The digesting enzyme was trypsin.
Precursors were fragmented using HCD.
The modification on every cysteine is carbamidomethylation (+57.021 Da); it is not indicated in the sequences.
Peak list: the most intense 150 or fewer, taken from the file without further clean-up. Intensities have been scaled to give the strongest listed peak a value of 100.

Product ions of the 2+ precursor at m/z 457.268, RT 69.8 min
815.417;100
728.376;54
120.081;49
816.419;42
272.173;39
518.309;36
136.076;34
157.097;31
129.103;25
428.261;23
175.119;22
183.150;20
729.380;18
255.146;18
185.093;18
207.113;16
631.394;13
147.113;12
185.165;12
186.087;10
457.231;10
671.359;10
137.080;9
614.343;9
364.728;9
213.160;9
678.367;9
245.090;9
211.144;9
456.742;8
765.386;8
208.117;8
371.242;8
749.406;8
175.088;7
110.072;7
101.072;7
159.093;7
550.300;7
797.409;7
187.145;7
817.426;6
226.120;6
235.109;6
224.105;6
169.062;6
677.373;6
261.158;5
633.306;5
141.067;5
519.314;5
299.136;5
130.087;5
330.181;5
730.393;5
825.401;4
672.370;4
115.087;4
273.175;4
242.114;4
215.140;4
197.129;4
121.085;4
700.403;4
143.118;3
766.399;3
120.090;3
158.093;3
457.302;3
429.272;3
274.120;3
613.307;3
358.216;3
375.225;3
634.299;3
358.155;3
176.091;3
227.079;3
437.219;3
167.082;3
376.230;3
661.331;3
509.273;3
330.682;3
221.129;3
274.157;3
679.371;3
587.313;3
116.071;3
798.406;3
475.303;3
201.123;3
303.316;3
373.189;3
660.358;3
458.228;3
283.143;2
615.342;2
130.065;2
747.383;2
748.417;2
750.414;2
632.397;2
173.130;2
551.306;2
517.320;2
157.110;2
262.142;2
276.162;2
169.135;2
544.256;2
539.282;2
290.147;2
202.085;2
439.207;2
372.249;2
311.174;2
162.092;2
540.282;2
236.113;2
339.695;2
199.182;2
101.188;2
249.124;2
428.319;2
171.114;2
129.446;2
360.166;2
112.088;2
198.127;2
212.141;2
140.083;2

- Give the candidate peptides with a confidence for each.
  ANPLFVPR, 0.99

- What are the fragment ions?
  Imm-F: 120.081
y2: 272.173
y4: 518.309
y1: 175.119
a3: 255.146
y5: 631.394
b2: 186.087
y6 2+: 364.728
y3: 371.242
b2-NH3: 169.062
y4 M+1: 519.314
y2 M+1: 273.175
Imm-F M+1: 121.085
a2: 158.093
internal PLF: 358.216
b3: 283.143
y5 M+1: 632.397
y1-H2O: 157.110
y3 M+1: 372.249
Imm-R-NH3: 112.088